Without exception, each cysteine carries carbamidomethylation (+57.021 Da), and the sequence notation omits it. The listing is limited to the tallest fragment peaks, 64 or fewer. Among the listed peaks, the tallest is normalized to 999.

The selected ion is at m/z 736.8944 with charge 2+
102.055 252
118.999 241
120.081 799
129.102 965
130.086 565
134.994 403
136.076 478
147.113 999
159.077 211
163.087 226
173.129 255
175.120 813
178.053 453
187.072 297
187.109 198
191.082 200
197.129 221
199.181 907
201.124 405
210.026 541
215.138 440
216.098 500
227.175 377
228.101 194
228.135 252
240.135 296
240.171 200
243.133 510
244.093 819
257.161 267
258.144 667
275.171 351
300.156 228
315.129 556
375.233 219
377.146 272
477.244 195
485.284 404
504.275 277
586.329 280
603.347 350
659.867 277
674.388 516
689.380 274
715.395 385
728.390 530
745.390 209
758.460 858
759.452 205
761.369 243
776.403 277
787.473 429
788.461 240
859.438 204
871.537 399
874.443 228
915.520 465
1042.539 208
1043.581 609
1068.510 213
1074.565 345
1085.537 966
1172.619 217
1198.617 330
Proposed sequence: [Carbamyl]-FGEVIRNPEIQK
How sure: 80%
Interpreted peaks: 102.055 is imm. E, 120.081 is imm. F, 129.102 is y1-H2O, 130.086 is y1-NH3, 147.113 is y1, 163.087 is a1, 191.082 is b1, 257.161 is y2-H2O, 258.144 is y2-NH3, 275.171 is y2, 377.146 is b3, 728.390 is y6, 745.390 is b6, 859.438 is b7, 1068.510 is b9-NH3, 1085.537 is b9, 1198.617 is b10

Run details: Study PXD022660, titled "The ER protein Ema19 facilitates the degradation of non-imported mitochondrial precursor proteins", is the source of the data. The study covers Chlamydomonas reinhardtii and Saccharomyces cerevisiae. Sample details: material: cell lysate; medium: full medium with 2% glucose; extract: GFP-Trap co-immunoprecipitation, on-bead tryptic digest. The protease used was trypsin. Data were collected on Q Exactive HF. Where isotope peaks gave a fragment's charge, it was converted to its singly charged m/z.